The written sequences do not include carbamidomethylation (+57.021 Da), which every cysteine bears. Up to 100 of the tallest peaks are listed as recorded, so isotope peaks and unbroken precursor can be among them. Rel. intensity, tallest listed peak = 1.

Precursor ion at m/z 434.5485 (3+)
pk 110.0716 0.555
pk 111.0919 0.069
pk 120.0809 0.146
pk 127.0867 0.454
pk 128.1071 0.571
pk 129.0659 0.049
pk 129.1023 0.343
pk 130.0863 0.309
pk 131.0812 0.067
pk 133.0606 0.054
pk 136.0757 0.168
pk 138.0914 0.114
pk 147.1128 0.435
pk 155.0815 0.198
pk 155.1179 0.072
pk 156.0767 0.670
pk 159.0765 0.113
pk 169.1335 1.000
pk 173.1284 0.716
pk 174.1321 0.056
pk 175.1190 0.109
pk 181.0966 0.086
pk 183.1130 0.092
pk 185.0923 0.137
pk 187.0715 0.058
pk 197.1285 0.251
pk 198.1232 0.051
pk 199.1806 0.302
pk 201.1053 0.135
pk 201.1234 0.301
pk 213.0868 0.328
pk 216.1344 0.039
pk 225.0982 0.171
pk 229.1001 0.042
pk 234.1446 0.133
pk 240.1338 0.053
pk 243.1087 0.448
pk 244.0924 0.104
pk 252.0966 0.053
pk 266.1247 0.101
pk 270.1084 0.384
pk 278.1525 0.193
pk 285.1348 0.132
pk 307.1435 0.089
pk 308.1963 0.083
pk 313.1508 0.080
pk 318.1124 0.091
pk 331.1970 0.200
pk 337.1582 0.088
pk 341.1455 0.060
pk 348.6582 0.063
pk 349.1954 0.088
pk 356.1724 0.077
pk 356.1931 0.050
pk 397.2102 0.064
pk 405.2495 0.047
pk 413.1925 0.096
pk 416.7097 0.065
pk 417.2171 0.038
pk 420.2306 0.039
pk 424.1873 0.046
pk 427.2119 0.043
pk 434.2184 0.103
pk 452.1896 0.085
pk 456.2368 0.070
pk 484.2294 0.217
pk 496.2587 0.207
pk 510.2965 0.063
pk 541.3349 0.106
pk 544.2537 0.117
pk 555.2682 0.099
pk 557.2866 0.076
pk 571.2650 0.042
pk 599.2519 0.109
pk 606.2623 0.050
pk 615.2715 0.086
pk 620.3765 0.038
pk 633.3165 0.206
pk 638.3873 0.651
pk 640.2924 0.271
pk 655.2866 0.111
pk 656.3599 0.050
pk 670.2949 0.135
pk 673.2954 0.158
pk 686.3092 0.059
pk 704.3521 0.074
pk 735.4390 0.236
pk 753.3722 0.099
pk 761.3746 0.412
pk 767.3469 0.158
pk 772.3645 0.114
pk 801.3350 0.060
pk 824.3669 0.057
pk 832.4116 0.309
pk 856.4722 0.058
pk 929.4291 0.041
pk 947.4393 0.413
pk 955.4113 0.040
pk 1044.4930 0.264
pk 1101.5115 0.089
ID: VTGPDAGAHFAMK
Assignment confidence: very strong
PTMs: none
Calculated mass: 1300.6234 Da
Precursor mass error: +0.2 ppm
Share of listed intensity explained: 36%
Bonds covered: 10 of 12
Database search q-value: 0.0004
Observed mass: 1300.624 Da
Order not shown by the fragments: V1-T2, F10-A11
Assignments:
m/z 147.11: y1
m/z 278.15: y2
m/z 496.26: y4
m/z 633.32: y5
m/z 704.35: y6
m/z 761.37: y7
m/z 832.41: y8
m/z 416.71: y8^2
m/z 947.44: y9
m/z 1044.49: y10
m/z 1101.51: y11
m/z 201.12: b2
m/z 129.10: y1-H2O
m/z 130.09: y1-NH3
m/z 929.43: y9-H2O
m/z 183.11: b2-H2O
m/z 240.13: b3-H2O
m/z 173.13: a2
m/z 244.09: int DAG
m/z 266.12: int GAH
m/z 270.11: int GPD
m/z 341.15: int GPDA
m/z 356.17: int AHF
m/z 413.19: int GAHF
m/z 110.07: immonium H
m/z 120.08: immonium F
m/z 174.13: a2+i

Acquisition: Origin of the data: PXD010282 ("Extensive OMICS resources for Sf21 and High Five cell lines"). The study's record names Spodoptera frugiperda and Trichoplusia ni. Recorded for this sample: strain: Sf21; material: cells; extract: tryptic peptides, high pH reversed-phase prefractionated; method: MaxQuant Andromeda peak list, HCD FTMS. The protease here was trypsin. Fragment peaks have been charge-reduced to 1+ wherever their charge could be determined.